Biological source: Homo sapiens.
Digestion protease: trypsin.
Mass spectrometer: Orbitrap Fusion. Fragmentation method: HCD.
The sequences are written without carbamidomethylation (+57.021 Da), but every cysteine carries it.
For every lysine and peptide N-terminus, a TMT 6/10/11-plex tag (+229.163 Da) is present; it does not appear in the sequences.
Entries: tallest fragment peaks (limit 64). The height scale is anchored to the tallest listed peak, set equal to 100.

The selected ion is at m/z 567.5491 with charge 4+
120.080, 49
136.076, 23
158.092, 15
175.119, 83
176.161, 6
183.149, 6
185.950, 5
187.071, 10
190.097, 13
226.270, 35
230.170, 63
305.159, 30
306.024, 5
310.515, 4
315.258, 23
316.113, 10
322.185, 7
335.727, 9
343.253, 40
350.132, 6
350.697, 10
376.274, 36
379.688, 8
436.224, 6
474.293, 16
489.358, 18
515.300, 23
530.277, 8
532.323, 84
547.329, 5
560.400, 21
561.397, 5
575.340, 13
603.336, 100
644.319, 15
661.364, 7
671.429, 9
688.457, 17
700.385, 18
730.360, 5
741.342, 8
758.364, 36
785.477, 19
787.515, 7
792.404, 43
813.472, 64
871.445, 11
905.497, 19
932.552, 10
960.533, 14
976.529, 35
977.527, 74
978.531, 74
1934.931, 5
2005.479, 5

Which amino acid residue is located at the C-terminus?
Lysine, K.

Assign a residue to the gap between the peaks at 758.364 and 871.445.
The two peaks differ by 113.081; this matches leucine or isoleucine (L/I), residue mass 113.084.

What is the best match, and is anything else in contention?
EGGGNNLYGEEMVQALK
Reliability: near certain, 99%

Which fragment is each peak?
376.274 is y_1, 489.358 is y_2, 560.400 is y_3, 688.457 is y_4, 787.515 is y_5, 530.277 is b_4, 644.319 is b_5, 758.364 is b_6, 871.445 is b_7, 671.429 is y_4-NH3, 515.300 is y_7-H2O++, 741.342 is b_6-NH3, 136.076 is Imm-Y, 230.170 is cleaved tag

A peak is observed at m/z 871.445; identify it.
Peak m/z 871.445 -> b_7: the first 7 residues (EGGGNNL), charge 1+.

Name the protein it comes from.
Glutathione synthetase (GSS, P48637), residues 368 to 384.